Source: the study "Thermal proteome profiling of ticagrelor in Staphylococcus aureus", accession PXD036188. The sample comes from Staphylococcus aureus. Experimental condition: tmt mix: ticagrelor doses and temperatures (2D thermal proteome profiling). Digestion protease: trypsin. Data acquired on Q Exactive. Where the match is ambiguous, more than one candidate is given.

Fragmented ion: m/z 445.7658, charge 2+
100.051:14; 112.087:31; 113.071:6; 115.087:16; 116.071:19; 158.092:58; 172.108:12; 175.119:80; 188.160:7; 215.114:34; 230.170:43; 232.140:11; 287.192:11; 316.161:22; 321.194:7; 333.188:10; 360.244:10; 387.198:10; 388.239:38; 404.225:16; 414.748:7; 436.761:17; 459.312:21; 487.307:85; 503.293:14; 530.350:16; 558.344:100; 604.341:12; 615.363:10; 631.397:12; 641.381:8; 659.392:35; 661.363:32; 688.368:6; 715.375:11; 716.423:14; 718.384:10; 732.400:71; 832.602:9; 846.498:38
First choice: (+229.16)-GTVATGR (99%)
Mods: a TMT 6/10/11-plex tag on the N-terminus | Monoisotopic mass: 889.5184 Da | Error: -1.5 ppm | Bond coverage: 6 of 6 | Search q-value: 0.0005 | Neutral mass: 889.517 Da | Residues the ladder does not order: none
Ions assigned: 558.344 b4 | 487.307 b3 | 175.119 y1 | 158.092 y1-NH3 | 230.170 cleaved tag | 388.239 b2 | 659.392 b5 | 215.114 y2-NH3 | 112.087 imm. R-NH3 | 316.161 y3-NH3 | 459.312 a3 | 436.761 precursor-H2O^2+ | 404.225 y4 | 530.350 a4 | 503.293 y5 | 604.341 y6 | 631.397 a5 | 287.192 b1 | 232.140 y2 | 387.198 y4-NH3 | 360.244 a2 | 333.188 y3 | 641.381 b5-H2O